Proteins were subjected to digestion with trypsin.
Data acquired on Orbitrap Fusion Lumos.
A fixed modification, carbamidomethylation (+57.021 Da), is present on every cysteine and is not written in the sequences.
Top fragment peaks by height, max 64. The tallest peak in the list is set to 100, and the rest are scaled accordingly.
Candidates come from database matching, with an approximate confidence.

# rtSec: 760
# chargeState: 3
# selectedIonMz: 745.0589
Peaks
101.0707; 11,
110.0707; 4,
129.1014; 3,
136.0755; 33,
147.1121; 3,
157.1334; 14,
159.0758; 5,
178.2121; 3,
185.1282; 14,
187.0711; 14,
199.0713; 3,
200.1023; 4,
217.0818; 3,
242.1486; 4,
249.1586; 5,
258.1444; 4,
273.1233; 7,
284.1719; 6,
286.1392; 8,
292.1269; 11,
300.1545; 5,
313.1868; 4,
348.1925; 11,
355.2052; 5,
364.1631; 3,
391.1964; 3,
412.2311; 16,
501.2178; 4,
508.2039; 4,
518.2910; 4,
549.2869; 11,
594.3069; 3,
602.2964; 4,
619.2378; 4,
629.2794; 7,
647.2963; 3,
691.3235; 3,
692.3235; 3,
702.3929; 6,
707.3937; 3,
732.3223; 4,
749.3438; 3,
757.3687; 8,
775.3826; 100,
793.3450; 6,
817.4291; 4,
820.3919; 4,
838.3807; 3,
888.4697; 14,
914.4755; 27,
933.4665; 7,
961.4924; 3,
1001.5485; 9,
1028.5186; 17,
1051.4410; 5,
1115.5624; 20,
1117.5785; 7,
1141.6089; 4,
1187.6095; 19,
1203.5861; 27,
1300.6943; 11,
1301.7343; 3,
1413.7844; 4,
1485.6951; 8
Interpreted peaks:
147.1121	y1
412.2311	y3
549.2869	y4
775.3826	y6
888.4697	y7
1001.5485	y8
1187.6095	y10
594.3069	y10(2+)
1300.6943	y11
1413.7844	y12
707.3937	y12(2+)
185.1282	b2
313.1868	b3
692.3235	b6
820.3919	b7
933.4665	b8
1117.5785	b10
129.1014	y1-18
258.1444	y2-17
757.3687	y6-18
157.1334	a2
159.0758	int. AD-28
187.0711	int. AD
199.0713	int. SE-18
200.1023	int. AQ
217.0818	int. SE
242.1486	int. QL
292.1269	int. YQ
300.1545	int. LAD
364.1631	int. PEH
501.2178	int. PEHH
508.2039	int. QSEY
629.2794	int. PEHHQ
101.0707	immonium Q
110.0707	immonium H
136.0755	immonium Y
First choice: LAQSEYQLLADIIPEHHQK
Match confidence: almost certain
Modified residues: none
Intensity explained: 65%
Residues the ladder does not order: L1-A2, S4-Y6, P14-E15, H17-Q18